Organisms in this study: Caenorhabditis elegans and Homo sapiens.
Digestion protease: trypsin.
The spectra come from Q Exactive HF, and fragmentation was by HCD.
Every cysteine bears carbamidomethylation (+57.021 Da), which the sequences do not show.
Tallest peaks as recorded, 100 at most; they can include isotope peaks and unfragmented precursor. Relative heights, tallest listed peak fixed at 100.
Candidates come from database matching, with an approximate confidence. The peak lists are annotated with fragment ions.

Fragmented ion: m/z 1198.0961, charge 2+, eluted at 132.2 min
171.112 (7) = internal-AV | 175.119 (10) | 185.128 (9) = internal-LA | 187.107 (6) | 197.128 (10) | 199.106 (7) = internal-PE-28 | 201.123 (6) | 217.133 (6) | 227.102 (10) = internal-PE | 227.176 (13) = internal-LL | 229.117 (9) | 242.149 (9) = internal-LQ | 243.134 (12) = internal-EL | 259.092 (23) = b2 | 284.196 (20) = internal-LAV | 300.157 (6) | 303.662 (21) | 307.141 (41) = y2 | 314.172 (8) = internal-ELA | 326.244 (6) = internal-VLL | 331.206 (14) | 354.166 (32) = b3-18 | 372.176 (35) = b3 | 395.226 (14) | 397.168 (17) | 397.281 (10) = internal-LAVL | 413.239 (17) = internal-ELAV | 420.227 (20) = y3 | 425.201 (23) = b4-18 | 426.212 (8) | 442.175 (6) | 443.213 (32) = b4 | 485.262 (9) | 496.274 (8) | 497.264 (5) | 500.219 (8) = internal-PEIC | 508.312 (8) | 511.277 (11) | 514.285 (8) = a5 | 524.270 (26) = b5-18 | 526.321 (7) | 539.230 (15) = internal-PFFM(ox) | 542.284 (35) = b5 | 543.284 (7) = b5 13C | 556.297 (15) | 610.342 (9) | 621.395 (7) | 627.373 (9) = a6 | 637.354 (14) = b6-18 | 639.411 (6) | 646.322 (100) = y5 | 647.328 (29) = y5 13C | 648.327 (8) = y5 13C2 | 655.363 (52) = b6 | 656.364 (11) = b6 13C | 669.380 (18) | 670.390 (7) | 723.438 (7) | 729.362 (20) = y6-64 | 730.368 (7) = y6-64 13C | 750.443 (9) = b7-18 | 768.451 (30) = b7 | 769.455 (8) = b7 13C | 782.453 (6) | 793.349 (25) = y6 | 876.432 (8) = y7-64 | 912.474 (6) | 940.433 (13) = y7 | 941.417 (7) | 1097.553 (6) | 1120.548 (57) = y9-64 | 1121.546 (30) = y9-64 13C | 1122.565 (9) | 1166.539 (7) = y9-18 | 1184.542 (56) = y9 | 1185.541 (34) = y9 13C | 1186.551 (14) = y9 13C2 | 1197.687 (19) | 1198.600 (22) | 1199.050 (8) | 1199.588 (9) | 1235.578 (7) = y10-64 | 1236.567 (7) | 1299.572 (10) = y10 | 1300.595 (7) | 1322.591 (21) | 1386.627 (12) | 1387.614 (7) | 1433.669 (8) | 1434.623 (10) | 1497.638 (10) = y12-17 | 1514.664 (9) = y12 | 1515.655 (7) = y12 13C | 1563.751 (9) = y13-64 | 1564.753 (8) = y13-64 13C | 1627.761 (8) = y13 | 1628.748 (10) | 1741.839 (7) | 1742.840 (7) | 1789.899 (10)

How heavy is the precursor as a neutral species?
The m/z less the proton mass (1.00728), all multiplied by 2, is 2394.178 Da.

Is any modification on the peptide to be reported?
Yes. Present: oxidation on M15.

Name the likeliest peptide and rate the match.
#1 EELAVLLLQSDPFFM(ox)PEICK, secure

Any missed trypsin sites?
There are none.